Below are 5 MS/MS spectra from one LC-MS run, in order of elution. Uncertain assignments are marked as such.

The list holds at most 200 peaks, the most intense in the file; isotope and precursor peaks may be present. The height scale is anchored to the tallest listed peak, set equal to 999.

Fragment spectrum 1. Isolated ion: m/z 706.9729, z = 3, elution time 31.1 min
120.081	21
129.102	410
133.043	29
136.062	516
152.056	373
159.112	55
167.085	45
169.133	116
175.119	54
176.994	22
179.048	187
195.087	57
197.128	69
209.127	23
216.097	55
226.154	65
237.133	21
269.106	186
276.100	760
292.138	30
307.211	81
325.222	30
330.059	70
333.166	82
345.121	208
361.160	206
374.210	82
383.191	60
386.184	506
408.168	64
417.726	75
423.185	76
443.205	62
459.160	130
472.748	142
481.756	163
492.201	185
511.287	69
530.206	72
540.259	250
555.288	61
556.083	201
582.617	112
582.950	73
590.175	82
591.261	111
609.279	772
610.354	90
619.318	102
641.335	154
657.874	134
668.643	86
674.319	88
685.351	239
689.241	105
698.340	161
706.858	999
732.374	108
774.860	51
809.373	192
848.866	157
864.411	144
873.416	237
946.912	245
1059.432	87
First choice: KPVGEVHSQFSTGHANS[Phospho]PC[Carbamidomethyl]
Reliability: 98%
Other possibilities: none
Precursor error: -1.0 ppm; Explained intensity: 31%; Neutral mass: 2117.897 Da
Ion assignments: 120.081 immonium F | 133.043 immonium C(cam) | 179.048 y1+ | 209.127 b2-NH3+ | 226.154 b2+ | 276.100 y2+ | 307.211 b3-H2O+ | 325.222 b3+ | 345.121 y3-H3PO4+ | 374.210 b7++ | 383.191 internal-PVGE | 417.726 b8++ | 459.160 y4-H3PO4+ | 472.748 b9-H2O++ | 481.756 b9++ | 511.287 b5+ | 530.206 y5-H3PO4+ | 555.288 b10++ | 610.354 b6+ | 619.318 internal-PVGEVH | 674.319 precursor-H3PO4+++ | 848.866 y16-H3PO4++ | 873.416 b17-H3PO4++ | 946.912 y18-H3PO4++ | 1059.432 y10-H3PO4+

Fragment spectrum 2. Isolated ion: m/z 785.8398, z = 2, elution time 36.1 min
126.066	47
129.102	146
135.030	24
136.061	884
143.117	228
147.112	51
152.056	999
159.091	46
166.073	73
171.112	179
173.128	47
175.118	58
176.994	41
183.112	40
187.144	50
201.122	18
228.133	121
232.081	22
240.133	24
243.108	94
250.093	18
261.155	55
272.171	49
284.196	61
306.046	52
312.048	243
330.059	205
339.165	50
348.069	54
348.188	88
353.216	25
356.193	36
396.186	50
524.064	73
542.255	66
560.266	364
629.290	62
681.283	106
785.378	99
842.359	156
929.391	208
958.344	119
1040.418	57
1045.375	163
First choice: GILNQSSGSS[Phospho]PDSNK
Reliability: 90%
Other possibilities: GILNQSS[Phospho]GSSPDSNK (confidence 5%)
Precursor error: -1.4 ppm; Explained intensity: 29%; Neutral mass: 1569.665 Da
Ion assignments, assuming the first: 129.102 y1-H2O+ | 143.117 a2+ | 147.112 y1+ | 171.112 b2+ | 261.155 y2+ | 284.196 b3+ | 348.188 y3+ | 356.193 internal-LNQ | 542.255 y5-H2O+ | 560.266 y5+ | 629.290 y6-H3PO4+ | 958.344 y9+ | 1045.375 y10+

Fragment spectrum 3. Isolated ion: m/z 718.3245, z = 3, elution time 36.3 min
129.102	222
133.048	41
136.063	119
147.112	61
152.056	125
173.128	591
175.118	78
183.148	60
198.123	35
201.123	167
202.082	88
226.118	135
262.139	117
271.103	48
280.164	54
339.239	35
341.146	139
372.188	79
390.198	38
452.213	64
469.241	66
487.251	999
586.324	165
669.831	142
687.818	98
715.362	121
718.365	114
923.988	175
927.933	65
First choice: SLSNS[Phospho]PIKGADC[Carbamidomethyl]QEVPQDK
Reliability: 80%
Other possibilities: SLS[Phospho]NSPIKGADC[Carbamidomethyl]QEVPQDK (confidence 10%)
Neutral mass: 2151.952 Da
Ion assignments, assuming the first: 129.102 y1-H2O+ | 147.112 y1+ | 173.128 a2+ | 198.123 internal-PQ-CO | 201.123 b2+ | 202.082 internal-SN | 226.118 internal-PQ | 262.139 y2+ | 339.239 internal-PIK | 341.146 internal-PQD | 372.188 y3-H2O+ | 390.198 y3+ | 469.241 y4-H2O+ | 487.251 y4+ | 586.324 y5+ | 687.818 y12++ | 715.362 y6+ | 927.933 y17-H3PO4++

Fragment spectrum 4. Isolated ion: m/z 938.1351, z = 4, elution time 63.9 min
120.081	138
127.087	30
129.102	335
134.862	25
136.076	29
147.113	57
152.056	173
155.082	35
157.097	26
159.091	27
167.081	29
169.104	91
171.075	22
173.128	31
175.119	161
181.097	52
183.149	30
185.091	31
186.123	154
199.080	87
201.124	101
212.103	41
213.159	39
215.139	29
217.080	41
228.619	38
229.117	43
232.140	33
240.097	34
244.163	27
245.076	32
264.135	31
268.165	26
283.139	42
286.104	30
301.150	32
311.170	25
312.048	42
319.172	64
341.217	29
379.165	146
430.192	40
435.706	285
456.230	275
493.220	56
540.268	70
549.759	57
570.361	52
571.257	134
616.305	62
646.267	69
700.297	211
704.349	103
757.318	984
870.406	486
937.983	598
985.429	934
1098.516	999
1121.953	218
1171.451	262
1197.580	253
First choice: GKDETDS[Phospho]PTVHLGLDS[Phospho]DS[Phospho]ESELVIDLGEDHSGR
Reliability: 25%
Other possibilities: GKDETDS[Phospho]PTVHLGLDS[Phospho]DSES[Phospho]ELVIDLGEDHSGR (confidence 20%); GKDETDS[Phospho]PTVHLGLDSDS[Phospho]ES[Phospho]ELVIDLGEDHSGR (confidence 15%); GKDETDS[Phospho]PT[Phospho]VHLGLDSDS[Phospho]ESELVIDLGEDHSGR (confidence 10%)
Neutral mass: 3748.511 Da
Ion assignments, assuming the first: 173.128 internal-TV-CO | 175.119 y1+ | 186.123 b2+ | 201.124 internal-TV | 213.159 internal-LV | 217.080 internal-TD | 228.619 y4++ | 229.117 internal-LD | 232.140 y2+ | 245.076 internal-DE | 283.139 b3-H2O+ | 301.150 b3+ | 319.172 y3+ | 379.165 y7++ | 430.192 b4+ | 435.706 y8++ | 456.230 y4+ | 493.220 y9++ | 549.759 y10++ | 571.257 y5+ | 646.267 b6+ | 700.297 y6+ | 757.318 y7+ | 870.406 y8+ | 985.429 y9+ | 1098.516 y10+ | 1197.580 y11+

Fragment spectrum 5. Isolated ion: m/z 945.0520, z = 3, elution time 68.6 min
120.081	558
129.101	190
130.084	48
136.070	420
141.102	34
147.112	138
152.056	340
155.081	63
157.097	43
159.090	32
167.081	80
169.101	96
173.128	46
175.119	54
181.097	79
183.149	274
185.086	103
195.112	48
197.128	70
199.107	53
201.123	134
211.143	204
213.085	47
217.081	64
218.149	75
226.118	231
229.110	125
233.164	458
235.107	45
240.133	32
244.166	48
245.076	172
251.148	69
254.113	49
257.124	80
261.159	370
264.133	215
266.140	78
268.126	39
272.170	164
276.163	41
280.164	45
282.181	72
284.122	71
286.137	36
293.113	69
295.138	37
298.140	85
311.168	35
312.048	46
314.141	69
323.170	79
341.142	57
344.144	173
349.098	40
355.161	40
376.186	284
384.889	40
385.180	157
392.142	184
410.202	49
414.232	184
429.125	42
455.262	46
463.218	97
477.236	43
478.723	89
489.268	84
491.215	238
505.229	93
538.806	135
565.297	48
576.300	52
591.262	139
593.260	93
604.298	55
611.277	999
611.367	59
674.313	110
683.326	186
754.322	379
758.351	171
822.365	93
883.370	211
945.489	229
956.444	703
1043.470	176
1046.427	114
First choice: IFDEVMGC[Carbamidomethyl]FSDS[Phospho]PPQSPTFPEAGHT
Reliability: 75%
Other possibilities: IFDEVMGC[Carbamidomethyl]FS[Phospho]DSPPQSPTFPEAGHT (confidence 20%)
Neutral mass: 2832.134 Da
Ion assignments, assuming the first: 120.081 immonium F | 233.164 a2+ | 257.124 y2+ | 261.159 b2+ | 286.137 internal-SPT | 298.140 internal-PEA | 314.141 y3+ | 323.170 internal-PPQ | 344.144 internal-DEV | 349.098 internal-MGC[Carbamidomethyl] | 355.161 internal-PEAG | 376.186 b3+ | 385.180 y4+ | 392.142 internal-FDE | 410.202 internal-PPQS | 477.236 a4+ | 478.723 y9++ | 491.215 internal-FDEV | 505.229 b4+ | 576.300 a5+ | 593.260 y6-H2O+ | 604.298 b5+ | 611.277 y6+ | 674.313 y13-H2O++ | 683.326 y13++ | 758.351 y7+ | 956.444 y9+ | 1043.470 y10+

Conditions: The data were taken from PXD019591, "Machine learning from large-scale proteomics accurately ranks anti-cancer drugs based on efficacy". The sample was taken from Homo sapiens. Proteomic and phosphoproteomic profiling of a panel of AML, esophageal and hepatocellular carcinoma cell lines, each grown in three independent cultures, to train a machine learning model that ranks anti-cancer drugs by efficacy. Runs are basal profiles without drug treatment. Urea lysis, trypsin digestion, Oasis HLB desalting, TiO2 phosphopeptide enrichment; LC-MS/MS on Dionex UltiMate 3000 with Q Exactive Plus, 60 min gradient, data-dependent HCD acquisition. Sample conditions: material: cancer cell line. Protein digestion was performed with trypsin. Instrument of acquisition: Q Exactive Plus.